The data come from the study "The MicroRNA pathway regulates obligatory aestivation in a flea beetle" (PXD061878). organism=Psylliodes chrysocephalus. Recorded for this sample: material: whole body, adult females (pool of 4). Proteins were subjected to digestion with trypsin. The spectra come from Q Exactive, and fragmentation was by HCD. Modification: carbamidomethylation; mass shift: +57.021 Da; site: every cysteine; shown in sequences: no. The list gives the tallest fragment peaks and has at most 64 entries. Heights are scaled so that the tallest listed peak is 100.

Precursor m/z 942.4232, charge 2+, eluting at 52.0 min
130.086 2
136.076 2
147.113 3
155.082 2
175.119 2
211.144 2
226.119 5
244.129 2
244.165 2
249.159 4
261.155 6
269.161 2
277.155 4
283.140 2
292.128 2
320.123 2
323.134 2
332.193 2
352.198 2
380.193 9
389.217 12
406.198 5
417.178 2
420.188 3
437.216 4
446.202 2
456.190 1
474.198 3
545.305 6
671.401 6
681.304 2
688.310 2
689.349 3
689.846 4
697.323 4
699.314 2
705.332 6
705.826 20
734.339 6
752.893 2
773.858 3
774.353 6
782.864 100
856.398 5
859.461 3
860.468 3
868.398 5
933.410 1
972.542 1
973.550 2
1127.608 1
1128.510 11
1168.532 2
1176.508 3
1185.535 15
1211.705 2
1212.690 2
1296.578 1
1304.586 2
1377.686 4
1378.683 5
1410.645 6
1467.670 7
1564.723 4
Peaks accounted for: y1 +K = 147.113; y2 +N = 261.155; y3 +A = 332.193; y4 +G = 389.217; y6 +GV = 545.305; y7 +C = 705.332; y8 +Y = 868.398; y10 +PY = 1128.510; y11 +G = 1185.535; y13 +PQ = 1410.645; y13^2 = 705.826; y14 +G = 1467.670; y14^2 = 734.339; y15 +P = 1564.723; y15^2 = 782.864; y16^2 +F = 856.398; b3 +N(+0.98)GF = 320.123; b4 +P = 417.178; b5 +G = 474.198; b7 +PQ = 699.314; y1-17 = 130.086; y2-17 = 244.129; y7-17 = 688.310; y12-17 = 1296.578; y15-17^2 = 774.353; b5-18 = 456.190; b7-18 = 681.304; a3 = 292.128; a5 = 446.202; parent-18^2 = 933.410; internal PG = 155.082; internal PQ = 226.119; internal GPQ = 283.140; internal PGPQ = 380.193; internal PGPQG = 437.216; immonium Y = 136.076
Top candidate: N(+0.98)GFPGPQGPYYCGVGANK, probability 98%
Molecular formula: C84H118N22O26S
Precursor error: +0.5 ppm
Share of listed intensity explained: 77%
Cleavages seen: 13 of 17
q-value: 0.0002
Species: Psylliodes chrysocephalus
Observed mass: 1882.832 Da
Order taken from the database: N1-G2, P6-Q7, P9-Y10, G13-V14